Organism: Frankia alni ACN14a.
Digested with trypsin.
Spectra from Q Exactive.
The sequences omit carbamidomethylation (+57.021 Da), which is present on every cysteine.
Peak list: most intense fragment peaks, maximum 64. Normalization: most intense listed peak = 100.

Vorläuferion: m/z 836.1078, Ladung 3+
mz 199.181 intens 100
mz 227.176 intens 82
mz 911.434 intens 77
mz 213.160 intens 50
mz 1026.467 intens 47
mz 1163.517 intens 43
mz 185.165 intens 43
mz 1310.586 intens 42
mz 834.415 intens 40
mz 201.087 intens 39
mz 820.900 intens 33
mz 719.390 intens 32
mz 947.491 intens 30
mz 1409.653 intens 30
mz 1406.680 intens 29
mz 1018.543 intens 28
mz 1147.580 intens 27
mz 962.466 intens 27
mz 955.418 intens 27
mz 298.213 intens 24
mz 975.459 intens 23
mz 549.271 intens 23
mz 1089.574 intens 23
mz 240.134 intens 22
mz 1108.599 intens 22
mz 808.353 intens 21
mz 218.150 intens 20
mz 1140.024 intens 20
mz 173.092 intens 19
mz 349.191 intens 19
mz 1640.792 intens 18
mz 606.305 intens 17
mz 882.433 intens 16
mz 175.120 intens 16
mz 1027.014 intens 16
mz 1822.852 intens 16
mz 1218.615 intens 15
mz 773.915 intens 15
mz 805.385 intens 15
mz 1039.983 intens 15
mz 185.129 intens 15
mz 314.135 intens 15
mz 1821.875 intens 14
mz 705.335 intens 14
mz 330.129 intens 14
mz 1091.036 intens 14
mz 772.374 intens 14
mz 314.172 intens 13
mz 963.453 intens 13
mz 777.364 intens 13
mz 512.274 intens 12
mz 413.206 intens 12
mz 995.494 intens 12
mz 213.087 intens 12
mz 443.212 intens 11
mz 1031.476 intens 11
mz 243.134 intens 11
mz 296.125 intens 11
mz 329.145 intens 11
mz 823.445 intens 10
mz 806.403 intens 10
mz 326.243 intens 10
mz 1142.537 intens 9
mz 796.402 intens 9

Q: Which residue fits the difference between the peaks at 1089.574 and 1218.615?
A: A difference of 129.041 is observed; it matches glutamate (E), residue mass 129.043.

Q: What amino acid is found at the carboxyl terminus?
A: The residue is arginine (R).

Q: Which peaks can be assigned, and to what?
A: 213.160 = b2 | 185.165 = a2 | 834.415 = y7 | 820.900 = y15^2 | 719.390 = y6 | 947.491 = y8 | 1406.680 = y13 | 1018.543 = y9 | 1147.580 = y20^2 | 962.466 = y17^2 | 1089.574 = y10 | 1640.792 = y15 | 606.305 = y5 | 175.120 = y1 | 1218.615 = y11 | 1091.036 = y19^2 | 772.374 = y14^2 | 326.243 = b3

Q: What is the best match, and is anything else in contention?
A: VLIEKPWPHGMEAAIDITLCGR
P(correct): 90%
Competing matches: none in contention
Probable second peptide in the scan: ILAEEGAPDTVVFHAFSGDAEMAK, 3+, precursor 835.74. Ions: 218.150 = y2 | 227.176 = b2 | 298.213 = b3 | 349.191 = y3 | 549.271 = y5 | 808.353 = y8 | 955.418 = y9 | 1163.517 = y11 | 1310.586 = y12 | 1409.653 = y13